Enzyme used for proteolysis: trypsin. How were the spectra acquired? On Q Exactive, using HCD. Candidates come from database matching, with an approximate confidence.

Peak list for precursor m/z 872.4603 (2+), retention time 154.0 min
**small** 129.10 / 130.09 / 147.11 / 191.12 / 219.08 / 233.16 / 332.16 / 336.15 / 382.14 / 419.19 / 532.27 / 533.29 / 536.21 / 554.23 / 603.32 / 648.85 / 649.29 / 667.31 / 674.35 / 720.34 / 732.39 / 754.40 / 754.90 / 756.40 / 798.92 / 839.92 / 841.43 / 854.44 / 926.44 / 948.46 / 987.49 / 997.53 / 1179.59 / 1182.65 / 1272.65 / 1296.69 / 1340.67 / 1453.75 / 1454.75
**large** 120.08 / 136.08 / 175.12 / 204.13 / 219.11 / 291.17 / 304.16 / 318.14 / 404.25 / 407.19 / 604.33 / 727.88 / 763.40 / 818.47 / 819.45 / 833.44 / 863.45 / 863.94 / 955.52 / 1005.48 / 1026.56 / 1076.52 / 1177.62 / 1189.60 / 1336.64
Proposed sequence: FAAGTNGIAHTLADLSGK
Assignment confidence: 90%
PTMs: none
Theoretical neutral mass: 1742.8951 Da
Mass error: +6.2 ppm
Explained intensity: 34%
Bonds covered: 9 of 17
Assigned peaks: 147.11: y1, 204.13: y2, 291.17: y3, 404.25: y4, 1182.65: y12, 1296.69: y13, 648.85: y13++, 1454.75: y15, 727.88: y15++, 763.40: y16++, 798.92: y17++, 219.11: b2, 1340.67: b14, 1453.75: b15, 129.10: y1-H2O, 130.09: y1-NH3, 754.40: y16-H2O++, 754.90: y16-NH3++, 191.12: a2, 863.45: p-H2O++, 863.94: p-NH3++, 120.08: F immonium